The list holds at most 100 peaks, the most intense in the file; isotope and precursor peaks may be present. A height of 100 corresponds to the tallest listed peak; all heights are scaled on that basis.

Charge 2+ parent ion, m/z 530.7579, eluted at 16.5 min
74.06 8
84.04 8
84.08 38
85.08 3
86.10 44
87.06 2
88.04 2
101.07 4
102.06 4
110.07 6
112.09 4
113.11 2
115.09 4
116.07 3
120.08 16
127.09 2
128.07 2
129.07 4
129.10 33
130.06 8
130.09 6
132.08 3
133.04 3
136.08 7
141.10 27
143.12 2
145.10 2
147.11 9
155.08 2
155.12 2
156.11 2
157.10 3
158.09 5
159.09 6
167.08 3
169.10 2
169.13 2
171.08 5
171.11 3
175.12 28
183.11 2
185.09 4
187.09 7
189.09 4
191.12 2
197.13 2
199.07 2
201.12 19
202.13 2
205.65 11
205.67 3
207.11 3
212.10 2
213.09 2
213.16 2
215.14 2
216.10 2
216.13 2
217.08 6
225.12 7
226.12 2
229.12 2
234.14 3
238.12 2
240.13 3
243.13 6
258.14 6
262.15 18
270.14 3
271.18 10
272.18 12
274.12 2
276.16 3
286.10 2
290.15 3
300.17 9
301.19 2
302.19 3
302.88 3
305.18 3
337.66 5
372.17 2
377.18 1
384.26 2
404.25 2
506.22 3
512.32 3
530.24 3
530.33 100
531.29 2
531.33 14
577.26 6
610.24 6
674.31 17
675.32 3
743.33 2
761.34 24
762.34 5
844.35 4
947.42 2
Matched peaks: 175.12 y1 +R, 262.15 y2 +S, 377.18 y3 +D, 506.22 y4 +E, 577.26 y5 +A, 674.31 y6 +P, 337.66 y6 2+, 761.34 y7 +S, 947.42 y8 +W, 300.17 b2 +LW, 158.09 y1-NH3, 743.33 y7-H2O, 372.17 y7-H2O 2+, 272.18 a2, 84.04 imm. E-H2O, 86.10 imm. L/I, 88.04 imm. D, 102.06 imm. E, 112.09 imm. R-NH3, 159.09 imm. W, 675.32 y6 isotope, 762.34 y7 isotope
Peptide: LWSPAEDSR - 0.99
Chemical formula: C46H69N13O16
Species: Mus musculus
Precursor neutral mass: 1059.501 Da

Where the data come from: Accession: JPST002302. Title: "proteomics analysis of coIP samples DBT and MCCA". The sample was prepared from Mus musculus. The protease used was trypsin. Acquisition: HCD on Q Exactive.